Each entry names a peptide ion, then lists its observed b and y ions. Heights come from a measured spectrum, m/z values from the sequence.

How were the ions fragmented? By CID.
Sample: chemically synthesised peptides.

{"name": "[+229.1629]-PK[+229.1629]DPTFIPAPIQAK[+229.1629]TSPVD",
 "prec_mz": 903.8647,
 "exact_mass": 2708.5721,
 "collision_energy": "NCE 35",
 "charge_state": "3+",
 "peakList": [[330.166,7.0,"y3"],[342.744,2.0,"b2++"],[400.258,100.0,"b3++"],[417.198,2.0,"y4"],[448.784,2.0,"b4++"],[499.308,11.0,"b5++"],[518.246,2.0,"y5"],[537.803,2.0,"y8++"],[572.842,49.0,"b6++"],[629.384,100.0,"b7++"],[642.872,19.0,"y10++"],[677.910,18.0,"b8++"],[684.481,2.0,"b2"],[713.429,42.0,"b9++"],[726.917,36.0,"y12++"],[761.955,3.0,"b10++"],[783.459,11.0,"y13++"],[799.508,20.0,"b3"],[818.497,6.0,"b11++"],[875.504,14.0,"y6"],[882.527,11.0,"b12++"],[918.045,6.0,"b13++"],[946.541,13.0,"y7"],[956.043,11.0,"y16++"],[997.608,3.0,"b5"],[1013.557,1.0,"y17++"],[1074.599,11.0,"y8"],[1096.674,7.0,"b14++"],[1144.677,13.0,"b6"],[1147.198,7.0,"b15++"],[1187.683,4.0,"y9"],[1190.714,34.0,"b16++"],[1192.186,9.0,"y18++"],[1257.761,63.0,"b7"],[1284.736,34.0,"y10"],[1355.773,7.0,"y11"],[1425.851,14.0,"b9"],[1452.826,56.0,"y12"],[1565.910,2.0,"y13"],[1911.079,10.0,"y16"]]}

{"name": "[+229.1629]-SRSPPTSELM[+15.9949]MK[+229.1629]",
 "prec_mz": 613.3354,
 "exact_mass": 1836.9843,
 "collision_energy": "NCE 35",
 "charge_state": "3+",
 "peakList": [[376.276,2.0,"y1"],[507.316,3.0,"y2"],[536.285,5.0,"b8++"],[592.827,100.0,"b9++"],[639.835,1.0,"y9++"],[654.352,1.0,"y3"],[666.345,1.0,"b10++"]]}

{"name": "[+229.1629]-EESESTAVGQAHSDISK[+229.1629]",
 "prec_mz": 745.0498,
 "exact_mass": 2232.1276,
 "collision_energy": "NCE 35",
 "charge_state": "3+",
 "peakList": [[359.213,6.0,"b1"],[376.276,42.0,"y1"],[458.258,25.0,"y6++"],[463.308,53.0,"y2"],[488.255,11.0,"b2"],[493.777,8.0,"y7++"],[557.806,7.0,"y8++"],[575.287,7.0,"b3"],[576.392,56.0,"y3"],[586.317,27.0,"y9++"],[635.851,10.0,"y10++"],[671.370,12.0,"y11++"],[691.419,58.0,"y4"],[704.330,20.0,"b4"],[721.894,6.0,"y12++"],[728.349,23.0,"b12++"],[765.410,7.0,"y13++"],[771.865,18.0,"b13++"],[778.451,100.0,"y5"],[791.362,8.0,"b5"],[829.379,70.0,"b14++"],[873.447,5.0,"y15++"],[885.921,29.0,"b15++"],[892.410,13.0,"b6"],[915.510,51.0,"y6"],[929.437,55.0,"b16++"],[937.968,6.0,"y16++"],[963.447,48.0,"b7"],[986.547,17.0,"y7"],[1062.515,37.0,"b8"],[1114.605,3.0,"y8"],[1119.537,13.0,"b9"],[1171.627,10.0,"y9"],[1247.595,18.0,"b10"],[1270.695,2.0,"y10"],[1318.632,31.0,"b11"]]}

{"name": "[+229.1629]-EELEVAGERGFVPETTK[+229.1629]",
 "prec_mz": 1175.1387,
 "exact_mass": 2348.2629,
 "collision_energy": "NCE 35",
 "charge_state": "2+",
 "peakList": [[359.213,4.0,"b1"],[376.276,10.0,"y1"],[477.323,7.0,"y2"],[488.255,13.0,"b2"],[578.371,25.0,"y3"],[601.339,12.0,"b3"],[632.367,4.0,"y9++"],[707.414,2.0,"y4"],[723.875,3.0,"b11++"],[725.399,2.0,"y11++"],[730.382,31.0,"b4"],[760.917,8.0,"y12++"],[773.409,5.0,"b12++"],[804.466,100.0,"y5"],[810.451,17.0,"y13++"],[821.936,2.0,"b13++"],[829.450,20.0,"b5"],[874.973,8.0,"y14++"],[886.457,10.0,"b14++"],[900.488,16.0,"b6"],[903.535,13.0,"y6"],[931.515,28.0,"y15++"],[936.981,4.0,"b15++"],[957.509,8.0,"b7"],[987.505,11.0,"b16++"],[996.036,21.0,"y16++"],[1050.603,6.0,"y7"],[1086.552,18.0,"b8"],[1107.625,22.0,"y8"],[1242.653,15.0,"b9"],[1263.726,22.0,"y9"],[1299.674,4.0,"b10"],[1392.768,3.0,"y10"],[1446.743,11.0,"b11"],[1449.790,17.0,"y11"],[1520.827,18.0,"y12"],[1545.811,78.0,"b12"],[1619.895,20.0,"y13"],[1642.864,2.0,"b13"],[1748.938,5.0,"y14"],[1771.906,22.0,"b14"],[1862.022,5.0,"y15"],[1872.954,5.0,"b15"],[1974.002,6.0,"b16"],[1991.065,6.0,"y16"]]}

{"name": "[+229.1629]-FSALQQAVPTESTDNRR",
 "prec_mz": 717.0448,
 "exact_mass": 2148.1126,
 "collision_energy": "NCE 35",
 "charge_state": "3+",
 "peakList": [[223.135,44.6,"y3++"],[280.649,2.7,"y4++"],[331.220,4.1,"y2"],[374.688,54.1,"y6++"],[377.239,13.5,"b1"],[439.210,4.1,"y7++"],[445.263,17.6,"y3"],[464.271,12.2,"b2"],[489.734,33.8,"y8++"],[535.308,97.3,"b3"],[538.260,85.2,"y9++"],[560.290,2.7,"y4"],[587.794,13.5,"y10++"],[623.313,8.1,"y11++"],[648.392,100.0,"b4"],[661.338,2.7,"y5"],[687.342,8.1,"y12++"],[748.370,9.5,"y6"],[751.371,5.4,"y13++"],[776.450,54.1,"b5"],[807.913,13.5,"y14++"],[843.432,9.5,"y15++"],[877.412,2.7,"y7"],[904.509,25.7,"b6"],[975.546,70.3,"b7"],[978.460,6.8,"y8"],[988.008,23.0,"b16++"],[1074.615,79.7,"b8"],[1075.513,97.3,"y9"],[1174.581,2.7,"y10"],[1245.618,2.7,"y11"],[1401.758,10.8,"b11"],[1704.864,25.7,"b14"]]}

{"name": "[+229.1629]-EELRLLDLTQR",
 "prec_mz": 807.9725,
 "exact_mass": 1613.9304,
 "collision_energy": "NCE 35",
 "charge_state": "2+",
 "peakList": [[359.213,3.0,"b1"],[404.225,1.0,"y3"],[488.255,7.0,"b2"],[517.309,78.0,"y4"],[549.821,8.0,"b7++"],[564.348,8.0,"y9++"],[601.339,2.0,"b3"],[628.870,9.0,"y10++"],[632.336,3.0,"y5"],[656.887,2.0,"b9++"],[720.917,8.0,"b10++"],[745.420,5.0,"y6"],[757.441,11.0,"b4"],[858.504,4.0,"y7"],[870.525,4.0,"b5"],[983.609,2.0,"b6"],[1098.636,100.0,"b7"],[1127.690,3.0,"y9"],[1211.720,2.0,"b8"],[1256.732,1.0,"y10"],[1440.826,5.0,"b10"]]}

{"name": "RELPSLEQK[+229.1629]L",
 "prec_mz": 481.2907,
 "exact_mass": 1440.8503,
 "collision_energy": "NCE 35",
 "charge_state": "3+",
 "peakList": [[309.213,7.9,"y3++"],[348.706,2.6,"b6++"],[373.734,7.9,"y4++"],[399.235,10.5,"b3"],[413.227,39.5,"b7++"],[489.360,18.4,"y2"],[583.320,18.4,"b5"],[617.418,10.5,"y3"],[655.885,100.0,"b9++"],[696.404,13.2,"b6"],[825.446,5.3,"b7"]]}

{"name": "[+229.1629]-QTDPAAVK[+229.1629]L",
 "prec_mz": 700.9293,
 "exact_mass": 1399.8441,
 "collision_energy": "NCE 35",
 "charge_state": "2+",
 "peakList": [[330.236,3.0,"y4++"],[358.229,8.0,"b1"],[459.276,4.0,"b2"],[489.360,11.0,"y2"],[522.319,1.0,"y8++"],[574.303,100.0,"b3"],[588.428,9.0,"y3"],[635.382,29.0,"b8++"],[659.465,4.0,"y4"],[671.356,2.0,"b4"],[742.393,2.0,"b5"],[813.430,4.0,"b6"],[827.555,89.0,"y6"],[912.499,5.0,"b7"],[942.582,4.0,"y7"],[1043.630,8.0,"y8"]]}

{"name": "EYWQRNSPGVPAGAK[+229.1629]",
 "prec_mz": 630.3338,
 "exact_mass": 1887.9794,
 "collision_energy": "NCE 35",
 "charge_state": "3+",
 "peakList": [[336.716,93.0,"y5++"],[376.276,12.0,"y1"],[386.250,1.0,"y6++"],[439.201,2.0,"b6++"],[447.313,9.0,"y2"],[463.287,14.0,"y8++"],[479.193,1.0,"b3"],[482.717,1.0,"b7++"],[504.334,33.0,"y3"],[506.803,5.0,"y9++"],[531.244,1.0,"b8++"],[559.754,4.0,"b9++"],[563.825,3.0,"y10++"],[575.371,18.0,"y4"],[607.251,5.0,"b4"],[609.289,100.0,"b10++"],[641.875,3.0,"y11++"],[657.815,7.0,"b11++"],[672.424,91.0,"y5"],[693.333,12.0,"b12++"],[705.904,5.0,"y12++"],[721.844,7.0,"b13++"],[757.363,10.0,"b14++"],[763.352,2.0,"b5"],[771.493,2.0,"y6"],[798.944,5.0,"y13++"],[828.514,2.0,"y7"],[877.395,2.0,"b6"],[925.567,2.0,"y8"],[964.427,6.0,"b7"],[1118.501,1.0,"b9"],[1217.570,28.0,"b10"]]}

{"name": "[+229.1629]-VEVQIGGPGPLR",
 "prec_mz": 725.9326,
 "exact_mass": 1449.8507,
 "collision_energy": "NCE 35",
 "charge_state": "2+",
 "peakList": [[329.239,37.0,"b1"],[383.732,2.0,"y8++"],[385.256,4.0,"y3"],[442.277,3.0,"y4"],[458.281,91.0,"b2"],[539.330,22.0,"y5"],[557.350,38.0,"b3"],[561.817,2.0,"y11++"],[596.352,19.0,"y6"],[653.373,63.0,"y7"],[685.408,82.0,"b4"],[766.457,37.0,"y8"],[798.492,53.0,"b5"],[855.514,39.0,"b6"],[894.516,58.0,"y9"],[912.535,65.0,"b7"],[993.584,81.0,"y10"],[1009.588,5.0,"b8"],[1066.609,28.0,"b9"],[1122.627,100.0,"y11"],[1276.746,20.0,"b11"]]}

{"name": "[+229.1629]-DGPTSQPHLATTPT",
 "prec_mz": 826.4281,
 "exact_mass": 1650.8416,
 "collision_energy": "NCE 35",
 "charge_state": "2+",
 "peakList": [[345.197,10.2,"b1"],[525.264,57.6,"b8++"],[526.772,1.7,"y10++"],[581.806,67.8,"b9++"],[600.319,1.7,"b4"],[603.335,8.5,"y6"],[617.325,100.0,"b10++"],[667.849,39.0,"b11++"],[687.351,49.1,"b5"],[718.373,45.8,"b12++"],[766.899,13.6,"b13++"],[815.410,22.0,"b6"],[837.446,8.5,"y8"],[1049.521,16.9,"b8"],[1162.605,15.3,"b9"],[1233.642,6.8,"b10"],[1307.659,8.5,"y13"],[1334.690,3.4,"b11"],[1435.738,3.4,"b12"]]}